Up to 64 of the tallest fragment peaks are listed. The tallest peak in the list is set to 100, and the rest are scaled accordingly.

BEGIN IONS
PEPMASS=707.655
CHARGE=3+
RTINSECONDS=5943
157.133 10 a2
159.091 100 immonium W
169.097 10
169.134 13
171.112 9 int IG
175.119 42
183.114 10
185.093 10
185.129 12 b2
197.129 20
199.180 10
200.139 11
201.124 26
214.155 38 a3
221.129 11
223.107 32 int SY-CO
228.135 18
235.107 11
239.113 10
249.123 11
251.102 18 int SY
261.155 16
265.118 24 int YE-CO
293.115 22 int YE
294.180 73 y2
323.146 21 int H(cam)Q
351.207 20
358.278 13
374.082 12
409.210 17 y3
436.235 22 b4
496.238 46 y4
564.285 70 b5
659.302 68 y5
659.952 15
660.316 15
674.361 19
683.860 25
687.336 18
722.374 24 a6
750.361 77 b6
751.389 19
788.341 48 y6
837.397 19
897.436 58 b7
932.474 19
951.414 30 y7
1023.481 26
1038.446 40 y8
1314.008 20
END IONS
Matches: {"AIGH(cam)QWFWSYEYSDFK": 0.60, "(cam)-AIGHQWFWSYEYSDFK": 0.15}
The site of the modification is ambiguous.
Observed mass: 2119.943 Da

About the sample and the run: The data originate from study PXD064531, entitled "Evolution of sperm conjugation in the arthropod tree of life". Conditions of this sample: organism: Cuerna striata; material: spermatostyles (pooled from several males); extract: SDS-PAGE gel slice, in-gel tryptic digest; fraction: gel slice 2. Proteins were cut into peptides with trypsin. Instrument of acquisition: Orbitrap Fusion Lumos.